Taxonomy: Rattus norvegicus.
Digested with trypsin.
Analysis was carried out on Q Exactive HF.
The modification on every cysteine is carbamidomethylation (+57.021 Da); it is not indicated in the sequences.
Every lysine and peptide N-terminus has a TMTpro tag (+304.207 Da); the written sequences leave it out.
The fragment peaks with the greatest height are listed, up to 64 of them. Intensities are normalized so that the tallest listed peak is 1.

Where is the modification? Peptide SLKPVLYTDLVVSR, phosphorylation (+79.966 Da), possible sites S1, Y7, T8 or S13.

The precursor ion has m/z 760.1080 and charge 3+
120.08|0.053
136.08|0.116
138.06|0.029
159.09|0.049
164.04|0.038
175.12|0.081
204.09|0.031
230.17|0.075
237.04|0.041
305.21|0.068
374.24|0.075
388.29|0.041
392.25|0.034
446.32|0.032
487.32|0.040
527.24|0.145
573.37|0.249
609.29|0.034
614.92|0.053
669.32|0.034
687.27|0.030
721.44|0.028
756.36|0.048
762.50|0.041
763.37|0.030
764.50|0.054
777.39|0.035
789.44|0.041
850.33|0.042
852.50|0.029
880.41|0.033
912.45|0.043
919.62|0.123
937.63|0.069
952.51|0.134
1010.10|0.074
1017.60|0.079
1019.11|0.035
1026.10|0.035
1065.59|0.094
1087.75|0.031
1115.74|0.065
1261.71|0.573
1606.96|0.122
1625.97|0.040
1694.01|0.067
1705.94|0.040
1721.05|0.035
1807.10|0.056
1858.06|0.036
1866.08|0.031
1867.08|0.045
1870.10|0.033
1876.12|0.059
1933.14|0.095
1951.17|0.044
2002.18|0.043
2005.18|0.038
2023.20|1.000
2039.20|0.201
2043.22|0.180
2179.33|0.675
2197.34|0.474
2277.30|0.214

What is seen for y8 at 952.51, y9 at 1065.59 and y11 at 1261.71 fits S1 and does not fit Y7. The signal assigned to y8 at 952.51, y9 at 1065.59 and y11 at 1261.71 is compatible with S1 and not with T8. A modification at S1 accounts for y5 at 573.37, y8 at 952.51 and y11 at 1261.71, whereas one at S13 does not. The peptide is S[Phospho]LKPVLYTDLVVSR; the site is S1.

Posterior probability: 0.99
Interpreted peaks:
- Imm-Y, 136.08
- y1, 175.12
- cleaved tag, 305.21
- b2-H3PO4, 487.32
- y5, 573.37
- b6-H3PO4(2+), 614.92
- y7, 789.44
- b3-H3PO4, 919.62
- y8, 952.51
- b3, 1017.60
- y9, 1065.59
- b5-H3PO4, 1115.74
- y11, 1261.71
- y12, 1694.01
- b9, 1705.94
- b10-H3PO4, 1721.05
- y13, 1807.10